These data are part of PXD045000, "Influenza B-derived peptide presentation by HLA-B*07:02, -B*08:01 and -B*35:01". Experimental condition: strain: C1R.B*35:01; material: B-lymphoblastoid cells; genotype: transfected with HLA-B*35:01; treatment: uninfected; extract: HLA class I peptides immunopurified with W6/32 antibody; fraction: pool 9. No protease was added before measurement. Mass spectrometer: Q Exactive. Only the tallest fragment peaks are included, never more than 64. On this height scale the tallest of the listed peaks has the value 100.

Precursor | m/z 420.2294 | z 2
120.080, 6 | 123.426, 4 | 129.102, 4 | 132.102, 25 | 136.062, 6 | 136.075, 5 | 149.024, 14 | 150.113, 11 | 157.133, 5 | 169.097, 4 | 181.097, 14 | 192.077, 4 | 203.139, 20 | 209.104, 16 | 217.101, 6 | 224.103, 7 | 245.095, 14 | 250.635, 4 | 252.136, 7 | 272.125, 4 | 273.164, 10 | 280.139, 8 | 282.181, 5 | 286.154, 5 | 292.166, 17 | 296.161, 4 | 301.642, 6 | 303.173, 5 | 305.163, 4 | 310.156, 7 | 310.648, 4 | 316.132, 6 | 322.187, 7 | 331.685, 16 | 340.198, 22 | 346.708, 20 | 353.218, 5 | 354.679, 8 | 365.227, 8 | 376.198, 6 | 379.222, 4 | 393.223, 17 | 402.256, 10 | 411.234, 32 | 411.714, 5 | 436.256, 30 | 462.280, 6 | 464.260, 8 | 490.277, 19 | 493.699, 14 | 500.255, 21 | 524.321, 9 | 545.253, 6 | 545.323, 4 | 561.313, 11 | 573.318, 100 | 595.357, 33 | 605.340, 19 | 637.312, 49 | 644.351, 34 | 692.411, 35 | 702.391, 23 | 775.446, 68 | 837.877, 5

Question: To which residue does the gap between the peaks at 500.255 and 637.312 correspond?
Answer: The observed gap, 137.057, agrees with the residue mass of histidine (H), 137.059.

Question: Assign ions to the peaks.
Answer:
132.102,y1 +L
203.139,y2 +A
340.198,y3 +H
411.234,y4 +A
524.321,y5 +I
595.357,y6 +A
692.411,y7 +P
346.708,y7 2+
245.095,b2 +M[+15.9949]P
316.132,b3 +A
500.255,b5 +IA
637.312,b6 +H
354.679,b7 2+ +A
322.187,y3-H2O
393.223,y4-H2O
181.097,b2-CH4SO
252.136,b3-CH4SO
436.256,b5-CH4SO
573.318,b6-CH4SO
310.156,b6-H2O 2+
644.351,b7-CH4SO
217.101,a2
411.714,p-NH3 2+
280.139,AHA internal
282.181,PAI internal
353.218,PAIA internal
490.277,PAIAH internal
561.313,PAIAHA internal

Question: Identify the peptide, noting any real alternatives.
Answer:
* M[+15.9949]PAIAHAL | 99%

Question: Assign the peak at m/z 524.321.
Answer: m/z 524.321 is identified as y5, representing the last 5 residues (IAHAL), charge 1+.

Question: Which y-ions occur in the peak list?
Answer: y1, y2, y3, y4, y5, y6 and y7.

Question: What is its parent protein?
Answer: Glycogen debranching enzyme (AGL, P35573), residues 613 to 620.

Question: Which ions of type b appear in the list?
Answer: b2, b3, b5, b6 and b7.